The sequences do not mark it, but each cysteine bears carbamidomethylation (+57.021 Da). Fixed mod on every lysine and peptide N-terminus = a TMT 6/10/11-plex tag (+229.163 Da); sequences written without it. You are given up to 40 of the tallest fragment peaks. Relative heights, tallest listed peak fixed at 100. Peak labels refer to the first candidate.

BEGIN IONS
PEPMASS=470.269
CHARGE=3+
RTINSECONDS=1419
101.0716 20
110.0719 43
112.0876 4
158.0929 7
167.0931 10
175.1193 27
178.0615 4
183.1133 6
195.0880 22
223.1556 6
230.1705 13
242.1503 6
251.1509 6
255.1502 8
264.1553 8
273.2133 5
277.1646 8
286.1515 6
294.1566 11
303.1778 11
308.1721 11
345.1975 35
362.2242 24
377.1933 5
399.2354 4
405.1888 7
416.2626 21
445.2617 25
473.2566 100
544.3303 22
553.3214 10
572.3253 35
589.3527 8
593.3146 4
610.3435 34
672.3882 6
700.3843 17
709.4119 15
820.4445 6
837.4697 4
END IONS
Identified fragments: 473.2566 is b2, 110.0719 is H immonium, 345.1975 is b1, 572.3253 is b3, 610.3435 is y5, 175.1193 is y1, 445.2617 is a2, 544.3303 is a3, 195.0880 is internal GH, 416.2626 is y3, 101.0716 is Q immonium, 700.3843 is b4, 709.4119 is y6, 230.1705 is whole tag, 303.1778 is y2, 308.1721 is internal GHL, 294.1566 is internal VGH, 167.0931 is internal GH-CO, 553.3214 is y4, 277.1646 is y4++, 158.0929 is y1-NH3, 251.1509 is internal HL, 286.1515 is y2-NH3, 223.1556 is internal HL-CO, 672.3882 is a4, 820.4445 is y7-NH3, 242.1503 is internal LQ, 399.2354 is y3-NH3, 593.3146 is y5-NH3, 837.4697 is y7, 112.0876 is R-NH3 immonium
First choice: DQVQVGHLQR - confident
Formula: C57[13C]4H102N19[15N]O18; Calculated monoisotopic mass: 1407.7786 Da; Explained intensity: 88%; Bond coverage: 9 of 9; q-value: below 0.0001; Observed mass: 1407.785 Da

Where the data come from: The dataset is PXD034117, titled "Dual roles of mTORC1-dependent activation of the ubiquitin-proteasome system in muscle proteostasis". Sample origin: Mus musculus. Sample details: material: skeletal muscle. Peptides were generated by digestion with trypsin. Instrument of acquisition: Q Exactive HF.